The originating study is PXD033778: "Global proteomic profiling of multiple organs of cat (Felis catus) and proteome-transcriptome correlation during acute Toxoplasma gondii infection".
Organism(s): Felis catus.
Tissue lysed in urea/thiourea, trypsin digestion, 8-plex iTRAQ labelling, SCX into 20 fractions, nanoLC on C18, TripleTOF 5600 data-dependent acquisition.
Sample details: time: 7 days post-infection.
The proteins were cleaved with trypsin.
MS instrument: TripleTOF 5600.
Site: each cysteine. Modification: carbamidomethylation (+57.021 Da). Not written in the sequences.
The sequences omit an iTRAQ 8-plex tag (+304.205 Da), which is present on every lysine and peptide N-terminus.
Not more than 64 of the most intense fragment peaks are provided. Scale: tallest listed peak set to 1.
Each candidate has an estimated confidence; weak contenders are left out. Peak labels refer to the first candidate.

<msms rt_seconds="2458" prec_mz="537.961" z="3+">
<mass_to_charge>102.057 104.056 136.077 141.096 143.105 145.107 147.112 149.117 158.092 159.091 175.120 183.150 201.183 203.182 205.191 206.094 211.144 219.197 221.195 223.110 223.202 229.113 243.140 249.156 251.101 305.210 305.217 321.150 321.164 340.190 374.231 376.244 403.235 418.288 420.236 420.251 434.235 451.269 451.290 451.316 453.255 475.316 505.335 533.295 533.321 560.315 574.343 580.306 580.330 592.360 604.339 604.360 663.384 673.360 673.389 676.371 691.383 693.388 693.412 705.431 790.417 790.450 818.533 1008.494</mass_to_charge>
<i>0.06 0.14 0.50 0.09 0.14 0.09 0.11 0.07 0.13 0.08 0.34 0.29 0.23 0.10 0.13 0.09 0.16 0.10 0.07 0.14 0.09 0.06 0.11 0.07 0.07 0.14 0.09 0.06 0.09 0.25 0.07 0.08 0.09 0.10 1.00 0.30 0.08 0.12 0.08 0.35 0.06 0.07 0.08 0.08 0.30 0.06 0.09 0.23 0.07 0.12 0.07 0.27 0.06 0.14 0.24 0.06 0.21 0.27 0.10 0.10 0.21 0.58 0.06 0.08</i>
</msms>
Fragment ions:
175.120  y1
451.269  y3
580.306  y4
693.388  y5
790.450  y6
420.236  b1
533.321  b2
604.360  b3
691.383  b4
158.092  y1-NH3
321.150  y2-NH3
434.235  y3-NH3
676.371  y5-NH3
673.389  b4-H2O
505.335  a2
183.150  PL-CO internal
211.144  PL internal
136.077  imm(Y)
305.210  cleaved tag
Best candidate: DIASMPLELYR (99%)
PTMs: only the fixed ones
Elemental formula: C65[13C]7H118N17[15N]O21S
Calculated monoisotopic mass: 1610.8645 Da
Share of listed intensity explained: 51%
Source protein: VWFA domain-containing protein (COL6A2, A0ABI8AFK9)
Position in protein: 208-218
Organism: Felis catus
Precursor neutral mass: 1610.861 Da